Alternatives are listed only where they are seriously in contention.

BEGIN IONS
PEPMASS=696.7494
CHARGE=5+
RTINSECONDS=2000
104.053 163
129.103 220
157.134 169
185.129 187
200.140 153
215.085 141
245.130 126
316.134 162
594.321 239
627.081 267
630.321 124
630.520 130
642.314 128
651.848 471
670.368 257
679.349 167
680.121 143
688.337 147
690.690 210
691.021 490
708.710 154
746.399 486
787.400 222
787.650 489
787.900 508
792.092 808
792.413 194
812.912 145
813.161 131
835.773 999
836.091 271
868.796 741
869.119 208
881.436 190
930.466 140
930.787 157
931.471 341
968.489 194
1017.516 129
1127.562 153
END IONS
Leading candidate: MTTPFISDDGVKDDTFIKVAGKDAEGVYASSSK
Reliability: tentative
Fragment assignments:
104.053 imm M
129.103 y1-H2O
215.085 b2-H2O
316.134 b3-H2O
642.314 y6
930.466 y27 3+

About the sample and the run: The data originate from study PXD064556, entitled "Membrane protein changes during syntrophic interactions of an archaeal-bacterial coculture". Species in the dataset: Nitratidesulfovibrio vulgaris str. Hildenborough and Methanococcus maripaludis S2. Sample details: material: whole cells; medium: CCMA medium, anaerobic, 37 °C; time: stationary phase. Protease used: trypsin. Acquired on Orbitrap Exploris 480 with HCD.